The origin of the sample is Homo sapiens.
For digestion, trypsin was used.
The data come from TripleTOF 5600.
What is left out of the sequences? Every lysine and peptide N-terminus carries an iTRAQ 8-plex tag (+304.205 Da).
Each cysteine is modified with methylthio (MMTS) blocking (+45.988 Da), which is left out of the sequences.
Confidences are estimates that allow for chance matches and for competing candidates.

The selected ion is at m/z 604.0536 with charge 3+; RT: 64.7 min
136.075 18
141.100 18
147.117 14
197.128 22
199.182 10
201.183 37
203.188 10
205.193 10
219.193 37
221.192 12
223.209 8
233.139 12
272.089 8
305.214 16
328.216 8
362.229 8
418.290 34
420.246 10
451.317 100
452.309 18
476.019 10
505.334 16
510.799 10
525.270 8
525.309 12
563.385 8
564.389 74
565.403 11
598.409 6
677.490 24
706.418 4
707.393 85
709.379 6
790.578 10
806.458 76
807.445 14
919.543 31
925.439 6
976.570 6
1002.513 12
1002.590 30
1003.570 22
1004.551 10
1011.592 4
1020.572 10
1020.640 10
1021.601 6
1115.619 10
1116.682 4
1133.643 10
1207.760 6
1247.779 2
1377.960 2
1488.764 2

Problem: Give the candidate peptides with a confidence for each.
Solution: LSSDVLTLLIK
Confidence: 99%

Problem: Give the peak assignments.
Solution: [(305.214, "tag ion"), (418.290, "b1"), (451.317, "y1"), (505.334, "b2"), (677.490, "y3"), (707.393, "b4"), (790.578, "y4"), (806.458, "b5"), (919.543, "b6"), (1002.590, "b7-H2O"), (1020.572, "b7")]